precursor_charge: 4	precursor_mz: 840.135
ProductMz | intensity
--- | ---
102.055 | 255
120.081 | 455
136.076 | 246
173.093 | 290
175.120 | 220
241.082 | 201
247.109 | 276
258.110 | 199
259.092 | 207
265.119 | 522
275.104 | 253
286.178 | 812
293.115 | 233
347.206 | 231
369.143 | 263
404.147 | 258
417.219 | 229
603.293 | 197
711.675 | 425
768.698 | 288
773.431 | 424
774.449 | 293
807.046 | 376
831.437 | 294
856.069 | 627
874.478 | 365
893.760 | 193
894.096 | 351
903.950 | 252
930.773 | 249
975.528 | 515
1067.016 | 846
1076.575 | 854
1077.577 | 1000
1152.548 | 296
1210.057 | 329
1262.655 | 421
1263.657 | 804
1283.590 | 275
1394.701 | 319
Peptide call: EYEEQLFDGNPNDIRSDSFSYNFKDTAR (prob. 90%)
Theoretical neutral mass: 3356.4858 Da
Bond coverage: 9 of 27
Taxon: Nitratidesulfovibrio vulgaris
Neutral mass: 3356.511 Da
Residues the ladder does not order: E1-Y2, E3-Q5, G9-N10, P11-D13, I14-D25, T26-A27
Interpreted peaks: {"y1": 175.120, "y3": 347.206, "y15^2": 903.950, "y18^2": 1067.016, "y18^3": 711.675, "y20^2": 1152.548, "y20^3": 768.698, "y21^2": 1210.057, "y21^3": 807.046, "y22^2": 1283.590, "y22^3": 856.069, "y23^3": 893.760, "b2": 293.115, "y7-H2O^2": 417.219, "b2-H2O": 275.104, "b3-H2O": 404.147, "a1": 102.055, "a2": 265.119, "internal TA": 173.093, "internal EE-H2O": 241.082, "internal EQ": 258.110, "internal EE": 259.092, "imm(F)": 120.081, "imm(Y)": 136.076, "y23^3 iso1": 894.096}

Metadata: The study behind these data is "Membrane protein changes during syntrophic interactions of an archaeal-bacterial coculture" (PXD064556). The study covers Nitratidesulfovibrio vulgaris str. Hildenborough and Methanococcus maripaludis S2. Sample conditions: material: whole cells; medium: CCMA medium, anaerobic, 37 °C; time: stationary phase. Cleaved with trypsin. Instrument = Orbitrap Exploris 480; fragmentation = HCD.